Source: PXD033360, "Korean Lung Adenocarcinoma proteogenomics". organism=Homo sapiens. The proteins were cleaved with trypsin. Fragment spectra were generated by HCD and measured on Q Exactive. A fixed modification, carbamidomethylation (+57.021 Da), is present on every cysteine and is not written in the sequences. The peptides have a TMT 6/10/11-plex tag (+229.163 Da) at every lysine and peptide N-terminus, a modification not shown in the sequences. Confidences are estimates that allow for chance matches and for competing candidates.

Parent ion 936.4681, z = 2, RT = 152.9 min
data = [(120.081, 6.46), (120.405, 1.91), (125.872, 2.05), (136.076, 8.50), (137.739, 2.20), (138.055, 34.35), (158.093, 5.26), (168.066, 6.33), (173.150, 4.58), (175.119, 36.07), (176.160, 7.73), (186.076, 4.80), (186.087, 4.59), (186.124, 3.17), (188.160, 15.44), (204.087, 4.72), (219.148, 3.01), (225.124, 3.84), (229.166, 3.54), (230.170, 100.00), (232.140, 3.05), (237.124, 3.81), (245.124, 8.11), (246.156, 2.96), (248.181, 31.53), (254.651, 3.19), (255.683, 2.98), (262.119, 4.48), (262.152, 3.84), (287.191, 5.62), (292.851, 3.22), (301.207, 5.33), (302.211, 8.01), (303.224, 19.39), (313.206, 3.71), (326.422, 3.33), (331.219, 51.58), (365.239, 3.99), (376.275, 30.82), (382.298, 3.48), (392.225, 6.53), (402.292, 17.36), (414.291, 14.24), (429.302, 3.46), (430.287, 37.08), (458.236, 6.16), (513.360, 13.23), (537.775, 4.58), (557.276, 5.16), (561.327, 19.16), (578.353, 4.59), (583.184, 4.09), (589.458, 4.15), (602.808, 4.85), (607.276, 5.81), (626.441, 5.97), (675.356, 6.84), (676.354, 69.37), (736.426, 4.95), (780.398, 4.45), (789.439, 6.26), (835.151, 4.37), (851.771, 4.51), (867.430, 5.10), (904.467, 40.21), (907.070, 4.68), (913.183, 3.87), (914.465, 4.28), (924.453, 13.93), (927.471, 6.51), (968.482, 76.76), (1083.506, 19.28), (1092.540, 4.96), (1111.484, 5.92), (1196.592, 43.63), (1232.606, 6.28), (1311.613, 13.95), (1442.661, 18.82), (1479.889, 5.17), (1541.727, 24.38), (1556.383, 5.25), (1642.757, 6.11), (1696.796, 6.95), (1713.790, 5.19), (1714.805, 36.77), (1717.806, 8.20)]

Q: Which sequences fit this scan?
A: TVMDIDTSGTFNVSR
How sure: 99%
Other contenders: n/a

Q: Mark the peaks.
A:
- y1, 175.119
- y2, 262.152
- y7, 780.398
- y8, 867.430
- y9, 968.482
- y10, 1083.506
- y11, 1196.592
- y12, 1311.613
- y13, 1442.661
- y14, 1541.727
- b1, 331.219
- b2, 430.287
- b3, 561.327
- b4, 676.354
- b5, 789.439
- b6, 904.467
- b8, 1092.540
- y1-NH3, 158.093
- y2-NH3, 245.124
- y4-NH3, 458.236
- b10-H2O, 1232.606
- a1, 303.224
- a2, 402.292
- precursor-H2O 2+, 927.471
- internal FN, 262.119
- immonium F, 120.081
- whole tag, 230.170

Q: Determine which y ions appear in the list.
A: y1, y2, y7, y8, y9, y10, y11, y12, y13 and y14.

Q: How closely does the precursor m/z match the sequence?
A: Calculation gives m/z 936.4722, hence an error of -4.3 ppm.